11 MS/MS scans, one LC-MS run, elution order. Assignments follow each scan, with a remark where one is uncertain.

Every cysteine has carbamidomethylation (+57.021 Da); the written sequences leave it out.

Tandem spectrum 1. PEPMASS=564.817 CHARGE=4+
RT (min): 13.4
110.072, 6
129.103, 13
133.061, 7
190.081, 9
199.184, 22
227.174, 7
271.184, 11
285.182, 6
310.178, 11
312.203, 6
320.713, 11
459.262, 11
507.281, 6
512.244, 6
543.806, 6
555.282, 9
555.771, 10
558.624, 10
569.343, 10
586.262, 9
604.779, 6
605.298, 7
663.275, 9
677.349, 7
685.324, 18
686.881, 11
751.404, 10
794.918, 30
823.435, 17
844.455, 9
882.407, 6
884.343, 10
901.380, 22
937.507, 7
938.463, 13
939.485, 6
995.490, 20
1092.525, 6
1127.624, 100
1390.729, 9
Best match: KRGQVVSEEQRPGTPLFTVK, fairly high, 90%
Share of listed intensity explained: 19%
Fragment assignments:
ion	m/z
y1-H2O	129.103
b5++	285.182
b9++	507.281
b5	569.343
y12++	686.881
y13++	751.404
y14++	794.918
y15++	844.455

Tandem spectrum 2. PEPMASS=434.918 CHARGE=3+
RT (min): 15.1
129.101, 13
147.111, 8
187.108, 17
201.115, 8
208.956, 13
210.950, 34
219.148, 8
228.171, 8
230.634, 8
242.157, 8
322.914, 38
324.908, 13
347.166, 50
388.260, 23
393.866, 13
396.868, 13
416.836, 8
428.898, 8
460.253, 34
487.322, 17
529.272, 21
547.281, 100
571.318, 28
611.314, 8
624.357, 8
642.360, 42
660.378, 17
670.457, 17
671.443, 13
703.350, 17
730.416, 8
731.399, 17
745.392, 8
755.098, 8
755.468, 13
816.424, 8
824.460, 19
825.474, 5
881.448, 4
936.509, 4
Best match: VKMLTGDAVGIAK, fairly high, 90%
Share of listed intensity explained: 13%
Fragment assignments:
ion	m/z
y1-H2O	129.101
y1	147.111
b2	228.171
y4	388.260
y5	487.322
y8	730.416
b7	745.392
b8	816.424

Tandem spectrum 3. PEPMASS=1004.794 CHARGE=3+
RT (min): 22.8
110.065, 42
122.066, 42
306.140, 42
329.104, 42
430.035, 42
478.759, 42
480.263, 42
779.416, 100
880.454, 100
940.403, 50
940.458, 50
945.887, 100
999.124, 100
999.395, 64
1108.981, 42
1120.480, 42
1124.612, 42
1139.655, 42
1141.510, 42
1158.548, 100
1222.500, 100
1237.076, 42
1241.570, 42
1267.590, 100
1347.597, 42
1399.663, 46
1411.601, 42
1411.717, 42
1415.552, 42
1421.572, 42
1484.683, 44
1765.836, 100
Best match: TVEDDHPIPEDVHENYQNTVAEFASR, fairly high, 90%
Share of listed intensity explained: 39%
Fragment assignments:
ion	m/z
y4	480.263
y7	779.416
y8	880.454
parent-NH3+++	999.124
b19-NH3++	1108.981
y20++	1158.548
y11-H2O	1267.590
b12	1347.597
y12	1399.663
b13	1484.683

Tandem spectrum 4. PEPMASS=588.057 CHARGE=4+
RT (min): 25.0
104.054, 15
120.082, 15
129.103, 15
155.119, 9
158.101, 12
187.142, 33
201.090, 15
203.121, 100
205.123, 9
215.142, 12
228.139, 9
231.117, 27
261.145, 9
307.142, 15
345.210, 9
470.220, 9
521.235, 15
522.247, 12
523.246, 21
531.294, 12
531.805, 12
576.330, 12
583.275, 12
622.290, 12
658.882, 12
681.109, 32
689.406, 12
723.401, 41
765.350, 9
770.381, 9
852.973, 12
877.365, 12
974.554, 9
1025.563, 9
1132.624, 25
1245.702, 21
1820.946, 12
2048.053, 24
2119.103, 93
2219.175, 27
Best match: MVAEVDMKEALASGQFRPLTR, fairly high, 90%
Share of listed intensity explained: 52%
Fragment assignments:
ion	m/z
immonium M	104.054
immonium F	120.082
a2	203.121
b2	231.117
y9++	531.294
y12++	658.882
y13++	723.401
y15++	852.973
y8	974.554
y10	1132.624
y11	1245.702
y18	2048.053
y19	2119.103

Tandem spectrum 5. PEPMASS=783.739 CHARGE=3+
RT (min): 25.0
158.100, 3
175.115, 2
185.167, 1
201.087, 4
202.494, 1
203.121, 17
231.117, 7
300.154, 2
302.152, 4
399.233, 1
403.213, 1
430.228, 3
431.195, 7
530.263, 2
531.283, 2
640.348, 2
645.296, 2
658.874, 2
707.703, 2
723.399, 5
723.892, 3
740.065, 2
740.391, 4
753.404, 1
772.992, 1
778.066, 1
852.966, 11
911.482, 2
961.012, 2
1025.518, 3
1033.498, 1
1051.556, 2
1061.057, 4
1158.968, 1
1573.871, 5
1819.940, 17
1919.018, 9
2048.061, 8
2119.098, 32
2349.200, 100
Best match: MVAEVDMKEALASGQFRPLTR, fairly high, 90%
Share of listed intensity explained: 86%
Fragment assignments:
ion	m/z
internal AE	201.087
a2	203.121
b2	231.117
internal VAE	300.154
b3	302.152
b4	431.195
b5	530.263
b6	645.296
y12++	658.874
y13++	723.399
y20+++	740.065
parent-NH3+++	778.066
y15++	852.966
y19-NH3++	1051.556
y14	1573.871
y16	1819.940
y17	1919.018
y18	2048.061
y19	2119.098
parent	2349.200

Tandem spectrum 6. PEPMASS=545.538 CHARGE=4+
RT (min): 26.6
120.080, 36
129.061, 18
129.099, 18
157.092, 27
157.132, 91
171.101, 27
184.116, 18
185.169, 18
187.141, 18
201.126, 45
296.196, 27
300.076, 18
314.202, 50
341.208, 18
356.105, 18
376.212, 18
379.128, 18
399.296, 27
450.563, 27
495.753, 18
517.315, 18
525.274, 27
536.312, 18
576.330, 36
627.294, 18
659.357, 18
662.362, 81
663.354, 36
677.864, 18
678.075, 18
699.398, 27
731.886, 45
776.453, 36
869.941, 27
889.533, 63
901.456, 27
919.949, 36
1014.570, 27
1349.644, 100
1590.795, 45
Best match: unknown

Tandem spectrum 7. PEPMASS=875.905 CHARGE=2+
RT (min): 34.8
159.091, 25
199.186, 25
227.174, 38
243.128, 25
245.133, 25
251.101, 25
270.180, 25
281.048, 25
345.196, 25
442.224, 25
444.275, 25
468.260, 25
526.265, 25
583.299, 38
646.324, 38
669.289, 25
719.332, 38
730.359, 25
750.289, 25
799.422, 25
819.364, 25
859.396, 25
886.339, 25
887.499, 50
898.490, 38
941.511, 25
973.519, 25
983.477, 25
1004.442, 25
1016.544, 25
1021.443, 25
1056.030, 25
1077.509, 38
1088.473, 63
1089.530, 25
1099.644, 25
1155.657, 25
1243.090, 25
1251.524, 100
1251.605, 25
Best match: LISWYDNEFGYSTR, high, 99%
Share of listed intensity explained: 31%
Fragment assignments:
ion	m/z
immonium W	159.091
b2	227.174
y4	526.265
y6	730.359
y13++	819.364
y7	859.396
b8-NH3	1004.442
b8	1021.443
y9	1088.473
y10	1251.524

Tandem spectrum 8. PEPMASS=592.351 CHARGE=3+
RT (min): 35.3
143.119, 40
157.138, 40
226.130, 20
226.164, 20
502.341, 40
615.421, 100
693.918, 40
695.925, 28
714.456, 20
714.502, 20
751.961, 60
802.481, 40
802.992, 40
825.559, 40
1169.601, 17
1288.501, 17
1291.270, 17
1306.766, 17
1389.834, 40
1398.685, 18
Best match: IFKEEVFGPILTIIR, low, 60%
Fragment assignments:
ion	m/z
y4	502.341
y5	615.421
y7	825.559

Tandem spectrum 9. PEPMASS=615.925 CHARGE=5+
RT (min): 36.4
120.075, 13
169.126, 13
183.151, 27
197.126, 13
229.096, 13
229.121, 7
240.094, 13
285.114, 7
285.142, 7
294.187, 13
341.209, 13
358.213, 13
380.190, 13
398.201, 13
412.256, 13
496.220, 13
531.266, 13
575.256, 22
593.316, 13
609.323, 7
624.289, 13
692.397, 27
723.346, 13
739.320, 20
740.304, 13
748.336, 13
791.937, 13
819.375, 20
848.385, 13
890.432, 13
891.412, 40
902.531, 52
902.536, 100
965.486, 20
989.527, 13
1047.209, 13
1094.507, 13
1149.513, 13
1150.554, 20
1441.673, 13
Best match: AAADHAPNAAVCIISNPVNSTVPIVAEVFK, low, 60%
Fragment assignments:
ion	m/z
y3++	197.126
internal SNPV	398.201
b12++	575.256
y6	692.397
b15-NH3++	723.346
b8	748.336
b9	819.375
y8	902.536
b12	1149.513

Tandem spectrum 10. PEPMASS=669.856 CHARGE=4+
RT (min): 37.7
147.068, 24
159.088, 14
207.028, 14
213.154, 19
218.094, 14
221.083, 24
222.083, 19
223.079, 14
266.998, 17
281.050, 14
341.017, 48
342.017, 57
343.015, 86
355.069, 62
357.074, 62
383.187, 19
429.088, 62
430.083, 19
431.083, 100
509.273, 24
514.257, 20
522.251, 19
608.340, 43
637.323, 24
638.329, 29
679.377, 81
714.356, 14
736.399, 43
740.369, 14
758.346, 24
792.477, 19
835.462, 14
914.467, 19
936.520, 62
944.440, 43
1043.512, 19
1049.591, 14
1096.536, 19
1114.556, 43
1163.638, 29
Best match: TADLTAGQWVAISGAAGGLGSLAVQYAK, fairly high, 90%
Share of listed intensity explained: 33%
Fragment assignments:
ion	m/z
b4-H2O	383.187
y4	509.273
y5	608.340
y6	679.377
b8-H2O	740.369
y7	792.477
y9	936.520
b9	944.440
b10	1043.512
y10	1049.591
b11-H2O	1096.536
b11	1114.556
y12	1163.638

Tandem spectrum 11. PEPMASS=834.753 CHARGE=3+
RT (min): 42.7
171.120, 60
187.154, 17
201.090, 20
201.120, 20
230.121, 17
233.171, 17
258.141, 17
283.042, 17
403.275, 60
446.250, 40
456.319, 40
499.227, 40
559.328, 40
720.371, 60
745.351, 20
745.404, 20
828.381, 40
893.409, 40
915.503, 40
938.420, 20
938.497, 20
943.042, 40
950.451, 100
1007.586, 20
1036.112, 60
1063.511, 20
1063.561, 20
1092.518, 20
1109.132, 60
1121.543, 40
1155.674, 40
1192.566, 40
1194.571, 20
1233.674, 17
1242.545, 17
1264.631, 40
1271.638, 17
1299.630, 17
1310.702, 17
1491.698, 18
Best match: NPEHLIQFLFAELGTSGSIDGEK, low, 55%
Fragment assignments:
ion	m/z
y2-H2O	258.141
b12++	720.371
y9	893.409
y10	950.451
y11	1063.511
y12	1192.566
b11	1310.702

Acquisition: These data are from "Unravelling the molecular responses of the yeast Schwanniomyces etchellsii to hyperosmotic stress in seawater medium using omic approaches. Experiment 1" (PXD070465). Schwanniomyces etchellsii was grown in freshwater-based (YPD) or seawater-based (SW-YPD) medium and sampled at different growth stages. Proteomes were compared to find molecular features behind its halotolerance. Protein cleavage by trypsin. Data were collected on TripleTOF 6600+.